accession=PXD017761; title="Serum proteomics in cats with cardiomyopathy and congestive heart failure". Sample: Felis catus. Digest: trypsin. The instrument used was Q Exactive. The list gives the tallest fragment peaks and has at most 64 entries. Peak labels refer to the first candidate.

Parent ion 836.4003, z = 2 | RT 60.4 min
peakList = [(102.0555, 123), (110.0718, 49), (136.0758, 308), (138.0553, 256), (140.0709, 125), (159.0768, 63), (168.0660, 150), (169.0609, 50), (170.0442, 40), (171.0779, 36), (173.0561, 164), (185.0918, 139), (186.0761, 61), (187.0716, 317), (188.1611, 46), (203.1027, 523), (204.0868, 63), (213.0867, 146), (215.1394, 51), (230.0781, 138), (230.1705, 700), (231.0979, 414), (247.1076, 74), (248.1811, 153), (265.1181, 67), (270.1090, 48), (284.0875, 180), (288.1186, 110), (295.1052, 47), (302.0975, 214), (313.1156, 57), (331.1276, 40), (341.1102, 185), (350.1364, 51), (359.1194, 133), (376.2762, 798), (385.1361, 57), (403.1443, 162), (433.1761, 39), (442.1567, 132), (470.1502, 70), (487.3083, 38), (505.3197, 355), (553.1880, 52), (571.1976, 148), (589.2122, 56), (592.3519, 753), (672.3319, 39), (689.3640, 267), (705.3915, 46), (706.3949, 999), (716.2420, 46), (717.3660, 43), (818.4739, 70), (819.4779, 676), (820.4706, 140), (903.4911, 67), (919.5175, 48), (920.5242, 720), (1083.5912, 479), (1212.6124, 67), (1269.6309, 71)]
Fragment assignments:
imm(E) 102.0555
imm(Y) 136.0758
EG-CO internal 159.0768
EG-H2O internal 169.0609
GD internal 173.0561
EG internal 187.0716
a2 203.1027
b2-H2O 213.0867
TL internal 215.1394
GDG internal 230.0781
cleaved tag 230.1705
b2 231.0979
YT-H2O internal 247.1076
YT internal 265.1181
b3-H2O 270.1090
EGD-H2O internal 284.0875
b3 288.1186
EGD internal 302.0975
NSE-H2O internal 313.1156
NSE internal 331.1276
GEY internal 350.1364
EGDG internal 359.1194
y1 376.2762
b4-H2O 385.1361
b4 403.1443
b5-H2O 442.1567
y2-H2O 487.3083
y2 505.3197
b6-H2O 571.1976
b6 589.2122
y3 592.3519
y4-NH3 689.3640
y4 706.3949
y5 819.4779
y6-NH3 903.4911
y6 920.5242
y7 1083.5912
Suggested sequence: TEGDGEYTLNSEK[+229.1629]
Posterior probability: 99%
Modified residues: a TMT 6/10/11-plex tag on K13; Formula: C67[13C]4H111N16[15N]O29; Precursor error: +1.3 ppm; Matched intensity: 82%; Cleavages seen: 10 of 12; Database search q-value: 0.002; Observed mass: 1670.786 Da